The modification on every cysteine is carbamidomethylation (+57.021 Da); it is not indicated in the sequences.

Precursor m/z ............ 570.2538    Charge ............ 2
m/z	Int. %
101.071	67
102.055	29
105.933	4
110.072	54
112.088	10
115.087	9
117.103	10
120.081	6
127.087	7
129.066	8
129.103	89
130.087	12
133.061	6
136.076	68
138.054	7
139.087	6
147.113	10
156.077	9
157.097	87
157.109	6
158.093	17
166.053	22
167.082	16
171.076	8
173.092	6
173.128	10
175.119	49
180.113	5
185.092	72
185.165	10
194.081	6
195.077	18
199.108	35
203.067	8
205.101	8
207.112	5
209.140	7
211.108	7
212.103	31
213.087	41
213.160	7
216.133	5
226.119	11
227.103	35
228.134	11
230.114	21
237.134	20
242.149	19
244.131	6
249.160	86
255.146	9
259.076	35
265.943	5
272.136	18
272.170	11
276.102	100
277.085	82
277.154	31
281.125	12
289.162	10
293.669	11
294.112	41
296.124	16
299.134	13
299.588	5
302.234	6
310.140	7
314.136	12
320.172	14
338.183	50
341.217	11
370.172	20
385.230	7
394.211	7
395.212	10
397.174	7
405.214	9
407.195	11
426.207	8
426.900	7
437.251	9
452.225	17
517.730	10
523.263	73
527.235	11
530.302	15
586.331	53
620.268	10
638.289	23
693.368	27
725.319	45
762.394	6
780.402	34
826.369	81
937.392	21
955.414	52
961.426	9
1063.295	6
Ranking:
1. SPETSDAYNR - confident
Modified residues: none
Molecular formula: C46H70N14O20
Precursor error: +3.5 ppm
Backbone bonds with an ion: 8 of 9
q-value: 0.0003
Residues whose order the peaks leave open: S1-P2
Explained peaks: 102.06 [immonium E], 112.09 [immonium R-NH3], 136.08 [immonium Y], 157.10 [a2], 157.11 [y1-H2O], 158.09 [y1-NH3], 167.08 [b2-H2O], 175.12 [y1], 185.09 [b2], 272.14 [y2-NH3], 289.16 [y2], 296.12 [b3-H2O], 314.14 [b3], 397.17 [b4-H2O], 452.23 [y3], 517.73 [y9-H2O++], 523.26 [y4], 638.29 [y5], 725.32 [y6], 826.37 [y7], 955.41 [y8]

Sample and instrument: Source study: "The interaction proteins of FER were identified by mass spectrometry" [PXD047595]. The sample is from Arabidopsis thaliana. Experimental condition: genotype: FER-GFP transgenic; treatment: FER-GFP pull-down. The protease used was trypsin. These are HCD spectra acquired on Q Exactive Plus.